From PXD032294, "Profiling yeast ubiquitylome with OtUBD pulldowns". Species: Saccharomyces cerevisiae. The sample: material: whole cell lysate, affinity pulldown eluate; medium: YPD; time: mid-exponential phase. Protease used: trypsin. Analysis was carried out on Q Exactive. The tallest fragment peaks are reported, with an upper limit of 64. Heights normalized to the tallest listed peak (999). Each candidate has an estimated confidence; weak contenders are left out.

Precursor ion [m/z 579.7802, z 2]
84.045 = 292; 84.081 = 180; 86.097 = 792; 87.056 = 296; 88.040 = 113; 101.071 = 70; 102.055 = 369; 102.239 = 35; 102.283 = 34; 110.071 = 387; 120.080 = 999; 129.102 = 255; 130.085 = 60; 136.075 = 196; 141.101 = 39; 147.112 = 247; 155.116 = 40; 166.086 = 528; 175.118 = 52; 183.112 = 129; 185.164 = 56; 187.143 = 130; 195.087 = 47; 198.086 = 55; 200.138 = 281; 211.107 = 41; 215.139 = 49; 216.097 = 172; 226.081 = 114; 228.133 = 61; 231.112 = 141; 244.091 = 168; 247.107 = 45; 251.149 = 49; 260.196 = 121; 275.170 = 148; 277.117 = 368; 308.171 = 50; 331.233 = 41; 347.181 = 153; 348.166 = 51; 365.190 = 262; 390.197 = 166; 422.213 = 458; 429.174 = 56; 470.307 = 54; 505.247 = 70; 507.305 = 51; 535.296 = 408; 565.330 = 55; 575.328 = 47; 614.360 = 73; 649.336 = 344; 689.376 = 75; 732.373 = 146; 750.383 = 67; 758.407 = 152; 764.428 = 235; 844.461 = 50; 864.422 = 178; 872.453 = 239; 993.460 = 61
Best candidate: NLHGINTNEF, 99%
Mods: none
Formula: C50H75N15O17
Error: -0.6 ppm
Share of listed intensity explained: 67%
Backbone bonds with an ion: 8 of 9
Source protein: Uncharacterized protein TRE1 (TRE1, Q08919)
Protein positions: 774-783
Stretches of unproven order: N1-L2
Explained peaks: imm E-H2O at 84.05, imm L/I at 86.10, a1 at 87.06, imm E at 102.06, imm H at 110.07, imm F at 120.08, y1 at 166.09, internal HG at 195.09, internal NT-H2O at 198.09, a2 at 200.14, b2-NH3 at 211.11, internal NT at 216.10, internal NE-H2O at 226.08, b2 at 228.13, internal NE at 244.09, internal LH at 251.15, y2-H2O at 277.12, internal LHG at 308.17, b3-H2O at 347.18, b3-NH3 at 348.17, b3 at 365.19, b4 at 422.21, b5 at 535.30, b6 at 649.34, b7-H2O at 732.37, b7 at 750.38, b8 at 864.42, b9 at 993.46
Likely co-fragmented peptide: RVTISGSGNVAQYAALK [z=3] - y1 at 147.11, y2 at 260.20, y3 at 331.23, b4 at 470.31, y5 at 565.33, b6 at 614.36, b8 at 758.41, y7 at 764.43, b9 at 872.45